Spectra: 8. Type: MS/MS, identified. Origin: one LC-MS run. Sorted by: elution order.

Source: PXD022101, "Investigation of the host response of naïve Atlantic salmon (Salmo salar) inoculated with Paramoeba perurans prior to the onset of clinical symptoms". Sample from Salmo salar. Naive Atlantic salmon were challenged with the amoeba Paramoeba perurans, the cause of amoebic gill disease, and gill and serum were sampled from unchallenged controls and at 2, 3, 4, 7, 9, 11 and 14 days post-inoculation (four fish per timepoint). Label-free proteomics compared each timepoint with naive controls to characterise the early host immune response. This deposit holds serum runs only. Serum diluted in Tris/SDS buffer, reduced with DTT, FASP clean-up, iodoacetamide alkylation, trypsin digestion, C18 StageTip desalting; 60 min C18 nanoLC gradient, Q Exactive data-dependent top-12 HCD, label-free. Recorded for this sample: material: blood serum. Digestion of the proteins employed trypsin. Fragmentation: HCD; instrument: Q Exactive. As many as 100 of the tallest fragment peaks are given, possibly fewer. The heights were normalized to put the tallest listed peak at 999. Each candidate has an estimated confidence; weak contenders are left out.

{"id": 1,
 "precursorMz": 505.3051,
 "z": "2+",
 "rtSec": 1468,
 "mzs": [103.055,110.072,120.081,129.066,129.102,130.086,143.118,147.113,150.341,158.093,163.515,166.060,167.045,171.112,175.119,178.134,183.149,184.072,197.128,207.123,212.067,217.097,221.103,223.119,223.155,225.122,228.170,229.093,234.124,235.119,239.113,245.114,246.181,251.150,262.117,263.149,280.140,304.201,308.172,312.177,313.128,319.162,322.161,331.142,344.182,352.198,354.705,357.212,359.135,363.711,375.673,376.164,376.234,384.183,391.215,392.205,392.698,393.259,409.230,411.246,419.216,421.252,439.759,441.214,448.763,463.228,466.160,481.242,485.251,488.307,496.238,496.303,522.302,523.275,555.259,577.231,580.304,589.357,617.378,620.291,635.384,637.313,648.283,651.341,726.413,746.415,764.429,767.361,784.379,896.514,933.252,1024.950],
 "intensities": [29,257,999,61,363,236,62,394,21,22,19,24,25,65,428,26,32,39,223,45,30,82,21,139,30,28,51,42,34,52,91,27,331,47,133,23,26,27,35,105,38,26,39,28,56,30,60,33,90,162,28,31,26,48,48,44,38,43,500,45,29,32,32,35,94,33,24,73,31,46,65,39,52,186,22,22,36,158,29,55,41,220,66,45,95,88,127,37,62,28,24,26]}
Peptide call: LGLHTIEVK (very high)
Labelled peaks:
| m/z | ion |
|---|---|
| 110.072 | imm(H) |
| 129.102 | y1-H2O |
| 130.086 | y1-NH3 |
| 143.118 | a2 |
| 147.113 | y1 |
| 171.112 | b2 |
| 228.170 | y2-H2O |
| 246.181 | y2 |
| 308.172 | internal GLH |
| 344.182 | internal TIE |
| 352.198 | internal LHT |
| 354.705 | y6-H2O^2 |
| 357.212 | y3-H2O |
| 363.711 | y6^2 |
| 393.259 | a4 |
| 411.246 | y7-H2O^2 |
| 421.252 | b4 |
| 439.759 | y8-H2O^2 |
| 448.763 | y8^2 |
| 481.242 | internal HTIE |
| 488.307 | y4 |
| 496.303 | prec-H2O^2 |
| 522.302 | b5 |
| 589.357 | y5 |
| 617.378 | b6-H2O |
| 635.384 | b6 |
| 726.413 | y6 |
| 746.415 | b7-H2O |
| 764.429 | b7 |
| 896.514 | y8 |

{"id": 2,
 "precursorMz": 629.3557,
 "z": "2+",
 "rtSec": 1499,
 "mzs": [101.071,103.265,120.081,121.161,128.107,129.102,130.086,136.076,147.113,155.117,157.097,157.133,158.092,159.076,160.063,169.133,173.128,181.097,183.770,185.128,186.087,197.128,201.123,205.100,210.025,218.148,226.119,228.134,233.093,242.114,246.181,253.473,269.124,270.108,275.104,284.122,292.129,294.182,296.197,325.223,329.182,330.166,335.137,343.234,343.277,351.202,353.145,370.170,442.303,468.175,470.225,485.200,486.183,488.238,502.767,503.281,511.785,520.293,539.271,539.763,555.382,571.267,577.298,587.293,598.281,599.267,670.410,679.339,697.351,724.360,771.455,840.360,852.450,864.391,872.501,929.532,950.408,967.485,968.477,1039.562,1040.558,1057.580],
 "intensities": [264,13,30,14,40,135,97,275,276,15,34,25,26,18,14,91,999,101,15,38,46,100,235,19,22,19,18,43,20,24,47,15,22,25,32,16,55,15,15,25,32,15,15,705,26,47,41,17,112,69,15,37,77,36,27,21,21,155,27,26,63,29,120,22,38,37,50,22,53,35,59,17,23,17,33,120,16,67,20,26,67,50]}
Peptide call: TVQGTTDIVPVK (very high)
Labelled peaks:
| m/z | ion |
|---|---|
| 101.071 | imm(Q) |
| 129.102 | y1-H2O |
| 130.086 | y1-NH3 |
| 147.113 | y1 |
| 158.092 | internal QG-CO |
| 159.076 | internal GT |
| 169.133 | internal VP-CO |
| 173.128 | a2 |
| 186.087 | internal QG |
| 197.128 | internal VP |
| 201.123 | b2 |
| 228.134 | internal VQ |
| 246.181 | y2 |
| 296.197 | internal VPV |
| 325.223 | y3-H2O |
| 329.182 | b3 |
| 330.166 | internal TDI |
| 343.234 | y3 |
| 442.303 | y4 |
| 470.225 | b5-NH3 |
| 520.293 | y10-H2O^2 |
| 555.382 | y5 |
| 571.267 | b6-NH3 |
| 670.410 | y6 |
| 771.455 | y7 |
| 872.501 | y8 |
| 929.532 | y9 |
| 1039.562 | y10-H2O |
| 1040.558 | y10-NH3 |
| 1057.580 | y10 |

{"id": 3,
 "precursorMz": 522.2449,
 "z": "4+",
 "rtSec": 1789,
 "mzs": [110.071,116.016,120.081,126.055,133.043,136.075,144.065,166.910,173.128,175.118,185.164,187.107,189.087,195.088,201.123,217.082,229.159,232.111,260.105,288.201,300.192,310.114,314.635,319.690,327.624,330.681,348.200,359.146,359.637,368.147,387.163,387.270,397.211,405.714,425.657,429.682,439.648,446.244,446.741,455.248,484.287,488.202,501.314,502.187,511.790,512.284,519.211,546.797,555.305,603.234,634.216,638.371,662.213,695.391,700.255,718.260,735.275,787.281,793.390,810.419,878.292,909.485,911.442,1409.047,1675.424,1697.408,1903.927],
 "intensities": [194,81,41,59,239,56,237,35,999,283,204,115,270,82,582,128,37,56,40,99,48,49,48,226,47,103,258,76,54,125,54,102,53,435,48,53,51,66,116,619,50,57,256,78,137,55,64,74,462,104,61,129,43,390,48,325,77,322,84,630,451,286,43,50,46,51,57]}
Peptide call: DTDRDDC(+57.02)VSLVDGHNVLR (very high)
Labelled peaks:
| m/z | ion |
|---|---|
| 110.071 | imm(H) |
| 133.043 | imm(C(cam)) |
| 173.128 | internal SL-CO |
| 175.118 | y1 |
| 187.107 | internal VS |
| 189.087 | a2 |
| 195.088 | internal GH |
| 201.123 | internal SL |
| 217.082 | b2 |
| 232.111 | internal C(+57.02)V-CO |
| 260.105 | internal C(+57.02)V |
| 288.201 | y2 |
| 300.192 | internal VSL |
| 310.114 | internal DGH |
| 319.690 | y5^2 |
| 348.200 | y6^2 |
| 359.637 | b6^2 |
| 387.163 | internal DRD |
| 387.270 | y3 |
| 405.714 | y7^2 |
| 439.648 | b7^2 |
| 446.244 | y8-H2O^2 |
| 455.248 | y8^2 |
| 484.287 | y4-NH3 |
| 488.202 | b4 |
| 501.314 | y4 |
| 502.187 | internal DRDD |
| 511.790 | y9^2 |
| 546.797 | y10-NH3^2 |
| 555.305 | y10^2 |
| 603.234 | b5 |
| 638.371 | y5 |
| 695.391 | y6 |
| 700.255 | b6-H2O |
| 718.260 | b6 |
| 793.390 | y7-NH3 |
| 810.419 | y7 |
| 878.292 | b7 |
| 909.485 | y8 |

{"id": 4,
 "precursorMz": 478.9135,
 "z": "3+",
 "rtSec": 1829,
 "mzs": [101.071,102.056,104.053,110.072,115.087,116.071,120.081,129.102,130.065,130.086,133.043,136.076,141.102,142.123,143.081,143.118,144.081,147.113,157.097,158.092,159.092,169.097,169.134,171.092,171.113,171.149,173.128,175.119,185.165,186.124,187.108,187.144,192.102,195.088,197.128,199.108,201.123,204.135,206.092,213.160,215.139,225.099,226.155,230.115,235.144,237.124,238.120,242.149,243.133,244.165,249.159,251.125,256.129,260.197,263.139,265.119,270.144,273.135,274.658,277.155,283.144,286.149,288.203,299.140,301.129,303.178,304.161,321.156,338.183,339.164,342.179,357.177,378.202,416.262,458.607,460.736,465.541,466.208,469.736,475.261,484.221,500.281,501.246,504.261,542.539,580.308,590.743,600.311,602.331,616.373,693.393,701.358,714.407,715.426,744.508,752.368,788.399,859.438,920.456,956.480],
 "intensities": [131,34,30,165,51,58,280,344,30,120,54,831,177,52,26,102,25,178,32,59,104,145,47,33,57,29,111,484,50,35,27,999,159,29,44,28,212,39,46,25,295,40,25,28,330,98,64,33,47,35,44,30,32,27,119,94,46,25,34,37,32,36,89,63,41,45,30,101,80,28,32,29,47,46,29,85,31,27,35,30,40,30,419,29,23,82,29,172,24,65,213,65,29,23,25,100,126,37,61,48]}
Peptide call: TIYTPASTVYYR (very high)
Labelled peaks:
| m/z | ion |
|---|---|
| 136.076 | imm(Y) |
| 141.102 | internal PA-CO |
| 158.092 | y1-NH3 |
| 169.097 | internal PA |
| 171.113 | internal TP-CO |
| 173.128 | internal TV-CO |
| 175.119 | y1 |
| 187.144 | a2 |
| 197.128 | b2-H2O |
| 199.108 | internal TP |
| 201.123 | internal TV |
| 215.139 | b2 |
| 235.144 | internal VY-CO |
| 237.124 | internal YT-CO |
| 238.120 | internal PAS-H2O |
| 249.159 | internal IY-CO |
| 251.125 | y3^2 |
| 256.129 | internal PAS |
| 263.139 | internal VY |
| 265.119 | internal YT |
| 270.144 | internal TPA |
| 277.155 | internal IY |
| 321.156 | y2-NH3 |
| 338.183 | y2 |
| 342.179 | y5-H2O^2 |
| 357.177 | internal TPAS |
| 378.202 | b3 |
| 469.736 | y8-H2O^2 |
| 484.221 | y3-NH3 |
| 501.246 | y3 |
| 600.311 | y4 |
| 701.358 | y5 |
| 788.399 | y6 |
| 859.438 | y7 |
| 956.480 | y8 |

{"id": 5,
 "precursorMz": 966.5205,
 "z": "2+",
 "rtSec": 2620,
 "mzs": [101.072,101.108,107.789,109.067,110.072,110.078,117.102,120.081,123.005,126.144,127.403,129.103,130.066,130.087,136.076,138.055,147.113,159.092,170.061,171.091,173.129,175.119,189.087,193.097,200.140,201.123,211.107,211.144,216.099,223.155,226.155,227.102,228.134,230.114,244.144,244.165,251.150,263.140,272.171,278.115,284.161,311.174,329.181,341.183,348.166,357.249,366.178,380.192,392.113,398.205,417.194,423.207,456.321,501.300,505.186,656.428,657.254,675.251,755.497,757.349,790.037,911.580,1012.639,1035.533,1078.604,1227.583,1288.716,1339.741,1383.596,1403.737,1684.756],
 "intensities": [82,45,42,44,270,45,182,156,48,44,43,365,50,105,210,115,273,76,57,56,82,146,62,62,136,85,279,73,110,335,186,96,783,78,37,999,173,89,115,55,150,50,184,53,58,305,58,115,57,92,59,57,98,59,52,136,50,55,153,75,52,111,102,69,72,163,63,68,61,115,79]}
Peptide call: VQTSIDEM(+15.99)TGVVSIVLPK (very high)
Labelled peaks:
| m/z | ion |
|---|---|
| 101.072 | imm(Q) |
| 101.108 | imm(K) |
| 129.103 | y1-H2O |
| 130.087 | y1-NH3 |
| 147.113 | y1 |
| 173.129 | internal SI-CO |
| 189.087 | internal TS |
| 200.140 | a2 |
| 201.123 | internal SI |
| 211.107 | b2-NH3 |
| 211.144 | internal LP |
| 226.155 | y2-H2O |
| 228.134 | b2 |
| 230.114 | internal QT |
| 244.165 | y2 |
| 311.174 | b3-H2O |
| 329.181 | b3 |
| 357.249 | y3 |
| 392.113 | internal DEM(+15.99) |
| 398.205 | b4-H2O |
| 417.194 | internal TSID |
| 456.321 | y4 |
| 656.428 | y6 |
| 755.497 | y7 |
| 1012.639 | y10 |
| 1288.716 | y12 |
| 1339.741 | y13-CH4SO |
| 1403.737 | y13 |

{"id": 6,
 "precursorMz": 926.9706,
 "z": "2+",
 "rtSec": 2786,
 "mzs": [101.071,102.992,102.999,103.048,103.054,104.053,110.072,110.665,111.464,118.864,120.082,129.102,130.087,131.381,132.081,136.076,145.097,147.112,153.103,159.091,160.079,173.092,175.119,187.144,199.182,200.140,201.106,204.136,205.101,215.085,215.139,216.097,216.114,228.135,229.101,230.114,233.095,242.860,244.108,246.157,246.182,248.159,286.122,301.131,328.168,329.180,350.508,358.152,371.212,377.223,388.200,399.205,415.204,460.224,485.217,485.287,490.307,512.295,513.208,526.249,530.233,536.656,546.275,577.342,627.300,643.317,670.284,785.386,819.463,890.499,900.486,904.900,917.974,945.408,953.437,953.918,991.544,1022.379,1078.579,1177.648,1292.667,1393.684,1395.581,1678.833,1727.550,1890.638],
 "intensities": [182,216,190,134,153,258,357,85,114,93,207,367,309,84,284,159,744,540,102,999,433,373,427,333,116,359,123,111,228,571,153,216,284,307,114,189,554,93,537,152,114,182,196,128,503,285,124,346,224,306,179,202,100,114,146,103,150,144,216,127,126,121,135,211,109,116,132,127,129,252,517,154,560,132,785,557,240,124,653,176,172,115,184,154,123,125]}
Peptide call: MTINTDVSTAELSIMVK (very high)
Labelled peaks:
| m/z | ion |
|---|---|
| 104.053 | imm(M) |
| 129.102 | y1-H2O |
| 130.087 | y1-NH3 |
| 147.112 | y1 |
| 205.101 | a2 |
| 215.085 | b2-H2O |
| 233.095 | b2 |
| 246.182 | y2 |
| 328.168 | b3-H2O |
| 329.180 | internal TIN |
| 377.223 | y3 |
| 460.224 | b4 |
| 490.307 | y4 |
| 577.342 | y5 |
| 819.463 | y7 |
| 890.499 | y8 |
| 917.974 | prec-H2O^2 |
| 991.544 | y9 |
| 1078.579 | y10 |
| 1177.648 | y11 |
| 1292.667 | y12 |

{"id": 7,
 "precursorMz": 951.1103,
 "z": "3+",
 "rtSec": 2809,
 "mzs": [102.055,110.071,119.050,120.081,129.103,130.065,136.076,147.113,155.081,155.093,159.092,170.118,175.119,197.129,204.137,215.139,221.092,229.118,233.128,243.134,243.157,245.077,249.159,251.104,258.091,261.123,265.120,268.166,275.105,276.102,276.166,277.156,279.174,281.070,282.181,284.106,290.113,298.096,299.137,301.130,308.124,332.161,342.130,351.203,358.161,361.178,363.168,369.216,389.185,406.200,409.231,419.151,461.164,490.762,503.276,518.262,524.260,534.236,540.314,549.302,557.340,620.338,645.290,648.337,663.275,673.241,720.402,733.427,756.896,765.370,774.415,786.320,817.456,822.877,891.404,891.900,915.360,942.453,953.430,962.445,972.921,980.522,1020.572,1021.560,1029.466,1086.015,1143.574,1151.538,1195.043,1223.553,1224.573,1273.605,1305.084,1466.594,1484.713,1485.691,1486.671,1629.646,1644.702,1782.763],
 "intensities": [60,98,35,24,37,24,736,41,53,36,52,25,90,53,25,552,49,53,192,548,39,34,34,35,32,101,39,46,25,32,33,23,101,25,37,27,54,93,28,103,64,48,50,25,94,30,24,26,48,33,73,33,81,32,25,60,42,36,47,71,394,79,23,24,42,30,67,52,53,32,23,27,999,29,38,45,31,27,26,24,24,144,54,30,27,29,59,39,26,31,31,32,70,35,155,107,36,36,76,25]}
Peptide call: LEYGSMLIYHC(+57.02)PDEYYPYPALTR (very high)
Labelled peaks:
| m/z | ion |
|---|---|
| 102.055 | imm(E) |
| 110.071 | imm(H) |
| 136.076 | imm(Y) |
| 175.119 | y1 |
| 215.139 | a2 |
| 221.092 | internal YG |
| 233.128 | internal YP-CO |
| 243.134 | b2 |
| 245.077 | internal DE |
| 249.159 | internal IY-CO |
| 258.091 | internal C(+57.02)P |
| 261.123 | internal YP |
| 276.102 | internal GSM |
| 276.166 | y2 |
| 277.156 | internal IY |
| 279.174 | y5^2 |
| 282.181 | internal PAL |
| 290.113 | internal YGS-H2O |
| 298.096 | internal HC(+57.02) |
| 301.130 | internal YH |
| 308.124 | internal YGS |
| 332.161 | internal SML |
| 342.130 | internal PDE |
| 389.185 | internal GSML |
| 406.200 | b3 |
| 409.231 | y7^2 |
| 490.762 | y8^2 |
| 540.314 | y5-NH3 |
| 557.340 | y5 |
| 663.275 | b6-H2O |
| 720.402 | y6 |
| 817.456 | y7 |
| 822.877 | y13^2 |
| 891.404 | y14^2 |
| 891.900 | y14^2 isotope |
| 972.921 | y15^2 |
| 980.522 | y8 |
| 1029.466 | y16^2 |
| 1086.015 | y17^2 |
| 1143.574 | y9 |
| 1151.538 | y18^2 |
| 1195.043 | y19^2 |
| 1223.553 | y20^2 |
| 1305.084 | y21^2 |
| 1484.713 | y12 |

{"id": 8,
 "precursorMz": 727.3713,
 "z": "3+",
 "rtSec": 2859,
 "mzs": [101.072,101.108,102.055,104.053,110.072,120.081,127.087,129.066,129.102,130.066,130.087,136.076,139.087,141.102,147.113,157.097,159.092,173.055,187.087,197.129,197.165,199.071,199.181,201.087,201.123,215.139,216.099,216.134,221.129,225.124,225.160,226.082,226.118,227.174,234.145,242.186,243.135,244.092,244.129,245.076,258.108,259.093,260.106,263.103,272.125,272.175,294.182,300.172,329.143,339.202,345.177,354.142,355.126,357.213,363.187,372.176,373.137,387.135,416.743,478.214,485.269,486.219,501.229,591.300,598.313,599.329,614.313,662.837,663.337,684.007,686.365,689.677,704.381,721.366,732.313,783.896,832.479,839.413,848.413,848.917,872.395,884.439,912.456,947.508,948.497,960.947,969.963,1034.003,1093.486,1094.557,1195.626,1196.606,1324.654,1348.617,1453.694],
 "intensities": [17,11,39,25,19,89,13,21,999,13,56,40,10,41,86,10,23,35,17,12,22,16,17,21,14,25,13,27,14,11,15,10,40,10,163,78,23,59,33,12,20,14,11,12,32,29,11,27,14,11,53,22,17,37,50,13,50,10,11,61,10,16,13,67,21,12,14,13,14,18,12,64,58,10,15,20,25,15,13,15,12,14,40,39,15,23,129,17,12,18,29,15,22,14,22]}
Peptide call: LKDGAELEETFDKIIDESK (very high)
Labelled peaks:
| m/z | ion |
|---|---|
| 101.108 | imm(K) |
| 102.055 | imm(E) |
| 120.081 | imm(F) |
| 129.102 | y1-H2O |
| 130.087 | y1-NH3 |
| 147.113 | y1 |
| 216.134 | y2-H2O |
| 225.160 | b2-NH3 |
| 234.145 | y2 |
| 242.186 | b2 |
| 243.135 | b5^2 |
| 244.092 | internal DGA |
| 258.108 | internal GAE |
| 339.202 | b3-H2O |
| 345.177 | y3-H2O |
| 357.213 | b3 |
| 363.187 | y3 |
| 372.176 | internal ELE |
| 373.137 | internal DGAE |
| 416.743 | y7^2 |
| 478.214 | y4 |
| 485.269 | b5 |
| 591.300 | y5 |
| 598.313 | y10^2 |
| 614.313 | b6 |
| 662.837 | y11^2 |
| 663.337 | y11^2 isotope |
| 686.365 | y6-H2O |
| 689.677 | y18^3 |
| 704.381 | y6 |
| 721.366 | prec-H2O^3 |
| 783.896 | y13^2 |
| 832.479 | y7 |
| 839.413 | b8-NH3 |
| 848.413 | y14^2 |
| 848.917 | y14^2 isotope |
| 912.456 | y16^2 |
| 947.508 | y8 |
| 960.947 | y17-H2O^2 |
| 969.963 | y17^2 |
| 1034.003 | y18^2 |
| 1094.557 | y9 |
| 1195.626 | y10 |
| 1324.654 | y11 |
| 1348.617 | b12 |
| 1453.694 | y12 |